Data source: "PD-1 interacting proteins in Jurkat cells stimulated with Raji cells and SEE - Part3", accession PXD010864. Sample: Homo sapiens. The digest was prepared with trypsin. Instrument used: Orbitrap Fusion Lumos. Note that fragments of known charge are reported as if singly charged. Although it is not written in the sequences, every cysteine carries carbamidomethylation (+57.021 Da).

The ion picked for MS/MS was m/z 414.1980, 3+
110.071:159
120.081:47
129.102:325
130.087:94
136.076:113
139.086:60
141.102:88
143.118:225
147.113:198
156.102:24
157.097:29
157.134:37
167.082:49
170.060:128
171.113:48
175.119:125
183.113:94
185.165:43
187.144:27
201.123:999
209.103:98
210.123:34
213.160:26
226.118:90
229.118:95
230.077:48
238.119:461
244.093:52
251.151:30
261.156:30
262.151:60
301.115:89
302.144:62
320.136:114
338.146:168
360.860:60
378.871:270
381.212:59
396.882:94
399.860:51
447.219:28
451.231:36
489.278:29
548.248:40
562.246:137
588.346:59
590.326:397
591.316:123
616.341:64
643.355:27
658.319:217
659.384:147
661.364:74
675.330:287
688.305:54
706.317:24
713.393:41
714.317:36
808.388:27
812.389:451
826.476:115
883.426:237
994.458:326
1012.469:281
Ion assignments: 147.113 is y1, 261.156 is y2, 447.219 is y4, 562.246 is y5, 675.330 is y6, 812.389 is y7, 883.426 is y8, 1012.469 is y9, 229.118 is b2, 129.102 is y1-H2O, 130.087 is y1-NH3, 994.458 is y9-H2O, 548.248 is b5-H2O, 201.123 is a2, 209.103 is int AH, 251.151 is int HI, 301.115 is int S(fo)AN, 320.136 is int EAH-H2O, 338.146 is int EAH, 451.231 is int LEAH, 110.071 is imm H
Possible sequences: {"DLEAHIDS(fo)ANK": "90%"}
Modified residues: formylation on S8
Molecular formula: C51H81N15O21
Monoisotopic mass: 1239.5731 Da
Share of listed intensity explained: 52%
Bonds covered: 8 of 10
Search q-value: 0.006
From protein: Myosin-9 (MYH9, P35579)
Observed mass: 1239.572 Da
Stretches of unproven order: D1-L2, S8-A9